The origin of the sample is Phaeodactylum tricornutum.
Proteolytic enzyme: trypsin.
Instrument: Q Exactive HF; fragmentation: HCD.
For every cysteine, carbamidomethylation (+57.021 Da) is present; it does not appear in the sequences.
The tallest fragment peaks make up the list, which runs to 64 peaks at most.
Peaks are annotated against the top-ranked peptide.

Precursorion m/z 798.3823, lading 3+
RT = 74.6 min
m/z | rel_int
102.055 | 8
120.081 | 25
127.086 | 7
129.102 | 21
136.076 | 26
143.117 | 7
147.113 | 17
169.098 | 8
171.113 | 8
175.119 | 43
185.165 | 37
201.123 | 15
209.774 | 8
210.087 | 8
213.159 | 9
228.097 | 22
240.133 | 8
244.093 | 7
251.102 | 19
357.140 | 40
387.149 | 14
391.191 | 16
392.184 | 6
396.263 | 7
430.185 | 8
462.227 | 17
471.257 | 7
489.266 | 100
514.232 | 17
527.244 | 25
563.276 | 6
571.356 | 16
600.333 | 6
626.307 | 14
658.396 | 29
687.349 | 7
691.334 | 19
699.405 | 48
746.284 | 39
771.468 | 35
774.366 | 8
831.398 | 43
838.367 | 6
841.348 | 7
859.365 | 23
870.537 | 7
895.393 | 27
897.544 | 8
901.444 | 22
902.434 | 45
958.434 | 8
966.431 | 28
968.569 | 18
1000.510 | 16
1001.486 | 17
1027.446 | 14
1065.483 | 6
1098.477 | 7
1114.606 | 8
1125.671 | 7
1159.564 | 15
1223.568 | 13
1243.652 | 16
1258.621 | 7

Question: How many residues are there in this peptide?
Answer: It has 23 residues.

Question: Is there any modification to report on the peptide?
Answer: Yes, as follows: oxidation on M17.

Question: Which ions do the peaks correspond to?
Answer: 102.055 imm E; 175.119 y1; 185.165 a2; 213.159 b2; 387.149 internal PSSD; 391.191 y3; 462.227 y4; 563.276 y5; 691.334 y6; 774.366 y15-NH3++; 831.398 y8-CH4SO; 838.367 y7; 895.393 y8; 902.434 y9-CH4SO; 958.434 b9; 966.431 y9; 1065.483 y10; 1159.564 y12-CH4SO; 1223.568 y12

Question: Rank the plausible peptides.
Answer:
  LVPSSDTEELVSAVAGM(ox)QTASER - probable, 90%